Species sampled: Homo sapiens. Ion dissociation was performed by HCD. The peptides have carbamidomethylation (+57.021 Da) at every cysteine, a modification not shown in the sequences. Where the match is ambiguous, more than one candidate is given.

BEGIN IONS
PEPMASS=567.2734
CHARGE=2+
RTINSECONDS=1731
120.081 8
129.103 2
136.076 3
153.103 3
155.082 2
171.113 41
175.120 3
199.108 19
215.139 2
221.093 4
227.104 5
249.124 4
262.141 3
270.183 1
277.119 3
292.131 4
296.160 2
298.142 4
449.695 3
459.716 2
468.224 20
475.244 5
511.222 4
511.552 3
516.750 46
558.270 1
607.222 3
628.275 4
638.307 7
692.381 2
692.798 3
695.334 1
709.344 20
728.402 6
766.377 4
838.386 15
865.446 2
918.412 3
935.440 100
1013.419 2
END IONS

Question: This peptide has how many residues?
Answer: A total of 9 residues.

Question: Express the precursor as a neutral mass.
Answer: (m/z − 1.00728) × 2 = 1132.532 Da.

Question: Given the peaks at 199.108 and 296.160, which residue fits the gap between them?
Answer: Gap of 97.052 observed, consistent with residue mass 97.053 for proline (P).

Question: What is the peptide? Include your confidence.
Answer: TPPEAYWNR
P(correct): 0.99

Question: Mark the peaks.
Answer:
| m/z | ion |
|---|---|
| 136.076 | imm(Y) |
| 171.113 | a(2) |
| 175.120 | y(1) |
| 199.108 | b(2) |
| 227.104 | int(PE) |
| 296.160 | b(3) |
| 298.142 | int(PEA) |
| 468.224 | y(7)++ |
| 475.244 | y(3) |
| 516.750 | y(8)++ |
| 558.270 | precursor-H2O++ |
| 638.307 | y(4) |
| 709.344 | y(5) |
| 838.386 | y(6) |
| 918.412 | y(7)-NH3 |
| 935.440 | y(7) |

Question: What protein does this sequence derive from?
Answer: N-acetyllactosaminide beta-1,3-N-acetylglucosaminyltransferase 2 (B3GNT2, Q9NY97), residues 53 to 61.

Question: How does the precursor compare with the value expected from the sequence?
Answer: From the calculated m/z, 567.2724, an error of +1.8 ppm follows.

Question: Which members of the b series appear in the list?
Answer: b2 and b3.